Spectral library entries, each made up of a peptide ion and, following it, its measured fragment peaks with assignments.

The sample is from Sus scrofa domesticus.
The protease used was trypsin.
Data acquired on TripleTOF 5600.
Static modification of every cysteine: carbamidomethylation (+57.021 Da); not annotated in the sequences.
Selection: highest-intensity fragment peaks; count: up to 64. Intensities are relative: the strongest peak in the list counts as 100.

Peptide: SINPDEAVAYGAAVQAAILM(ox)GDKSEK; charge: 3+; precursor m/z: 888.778
'173.128' '76' (a2)
'201.123' '60' (b2)
'213.089' '30' (int. PD)
'229.118' '23'
'244.164' '19'
'271.139' '31' (int. QAA)
'292.131' '21' (int. AYG)
'315.167' '36' (b3)
'316.113' '18' (int. DEA)
'342.129' '50' (int. PDE)
'363.187' '33' (y3)
'395.164' '23'
'400.185' '22'
'413.168' '61' (int. PDEA)
'434.210' '28'
'456.185' '24'
'484.236' '26'
'491.276' '37' (y4)
'499.254' '27'
'510.186' '24'
'512.230' '28'
'527.206' '43'
'533.268' '17'
'583.272' '31' (int. PDEAVA)
'606.305' '19' (y5)
'626.282' '33'
'645.318' '18' (y6-H2O)
'660.149' '21'
'663.319' '43' (y6)
'746.372' '40' (y7-CH4SO)
'810.367' '37' (y7)
'822.082' '19'
'822.406' '23'
'859.451' '61' (y8-CH4SO)
'874.385' '18'
'903.318' '34'
'922.255' '19'
'923.444' '67' (y8)
'945.438' '25'
'972.542' '19'
'1036.528' '28' (y9)
'1037.555' '16'
'1044.482' '18'
'1069.547' '18' (y21^2+)
'1107.562' '69' (y10)
'1114.591' '33'
'1165.402' '45'
'1178.613' '72' (y11)
'1179.593' '23'
'1224.629' '16'
'1232.616' '30' (y24^2+)
'1242.678' '42'
'1278.489' '54'
'1306.653' '42' (y12)
'1341.724' '21'
'1405.721' '39' (y13)
'1412.762' '16'
'1476.787' '37' (y14)
'1604.824' '28' (y16)
'1767.883' '29' (y17)
'1838.929' '69' (y18)
'1938.004' '28' (y19)
'2009.034' '19' (y20)
'2350.161' '100' (y23)
Confidence: 99%

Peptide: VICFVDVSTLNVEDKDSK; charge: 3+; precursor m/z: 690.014
'120.081' '7' (imm(F))
'129.101' '6' (y1-H2O)
'133.042' '13' (imm(C(cam)))
'185.164' '46' (a2)
'213.159' '23' (b2)
'215.105' '5' (int. VD)
'215.140' '7' (int. TL)
'217.095' '6'
'219.149' '7' (int. FV-CO)
'228.137' '6'
'234.144' '18' (y2)
'247.145' '5' (int. FV)
'263.083' '5'
'274.115' '8'
'280.110' '49' (int. CF-CO)
'308.106' '28' (int. CF)
'318.181' '6'
'349.174' '13' (y3)
'362.174' '20'
'373.187' '28' (b3)
'379.181' '9'
'407.174' '17' (int. CFV)
'433.242' '5'
'472.239' '5' (int. VEDK)
'477.266' '13' (y4)
'480.248' '7'
'488.197' '5' (int. EDKD)
'498.262' '5'
'522.202' '27' (int. CFVD)
'592.295' '27' (y5)
'593.280' '10'
'607.302' '5'
'618.302' '11' (y11^2+)
'619.306' '14'
'619.632' '9'
'621.269' '10'
'667.843' '5' (y12^2+)
'701.302' '8'
'703.328' '5' (y6-H2O)
'708.328' '5'
'721.332' '24' (y6)
'725.351' '20' (y13^2+)
'744.876' '5'
'745.391' '6'
'820.402' '16' (y7)
'855.383' '6'
'866.434' '13'
'915.440' '7'
'920.437' '8' (b8)
'934.450' '52' (y8)
'1002.465' '8'
'1047.533' '13' (y9)
'1052.506' '6'
'1130.574' '5' (y10-H2O)
'1148.587' '19' (y10)
'1149.556' '9'
'1217.560' '7'
'1235.613' '51' (y11)
'1334.690' '14' (y12)
'1449.693' '34' (y13)
'1548.776' '20' (y14)
'1695.847' '37' (y15)
'1855.865' '100' (y16)
'1968.966' '11' (y17)
Confidence: 99%